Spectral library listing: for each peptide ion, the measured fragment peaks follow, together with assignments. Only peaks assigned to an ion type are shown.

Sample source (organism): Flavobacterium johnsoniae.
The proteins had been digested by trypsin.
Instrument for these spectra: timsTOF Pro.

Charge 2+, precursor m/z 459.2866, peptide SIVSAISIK
260.20 <0.02> <y(2)>
347.23 <0.06> <y(3)>
440.25 <0.08> <b(5)-18>
531.35 <0.05> <y(5)>
600.38 <0.04> <y(6)-18>
618.38 <0.29> <y(6)>
699.44 <0.04> <y(7)-18>
717.45 <1.00> <y(7)>
Match confidence: secure, 99%